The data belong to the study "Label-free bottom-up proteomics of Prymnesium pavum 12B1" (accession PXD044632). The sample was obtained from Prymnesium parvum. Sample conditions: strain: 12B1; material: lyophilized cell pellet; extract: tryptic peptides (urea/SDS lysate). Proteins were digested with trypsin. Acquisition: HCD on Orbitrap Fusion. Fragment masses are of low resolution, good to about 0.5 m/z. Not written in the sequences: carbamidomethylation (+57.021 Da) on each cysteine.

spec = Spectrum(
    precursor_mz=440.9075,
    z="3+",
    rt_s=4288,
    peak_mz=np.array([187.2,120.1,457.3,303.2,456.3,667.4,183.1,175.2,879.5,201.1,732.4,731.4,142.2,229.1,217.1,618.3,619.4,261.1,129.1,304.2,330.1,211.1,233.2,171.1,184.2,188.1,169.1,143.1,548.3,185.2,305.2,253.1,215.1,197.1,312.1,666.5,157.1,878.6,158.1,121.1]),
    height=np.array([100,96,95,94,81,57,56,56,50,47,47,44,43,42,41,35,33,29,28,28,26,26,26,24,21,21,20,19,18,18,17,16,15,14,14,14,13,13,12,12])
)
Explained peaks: y1 (175.2) | y2 (303.2) | y5 (618.3) | y6 (731.4) | y7 (878.6) | b2 (215.1) | b3 (330.1) | y1-H2O (157.1) | b2-H2O (197.1) | b3-H2O (312.1) | a2 (187.2) | imm F (120.1)
Top candidate: LTDLFLAEDKR [very strong, 99%]
PTMs: none
Chemical formula: C59H97N15O19
Calculated mass: 1319.7085 Da
Explained intensity: 36%
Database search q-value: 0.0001
From protein: VTT domain-containing protein (AB1Y20_007011, A0AB34IZY5)
Location: 103-113
Observed mass: 1319.701 Da
Stretches of unproven order: L1-T2, A7-D9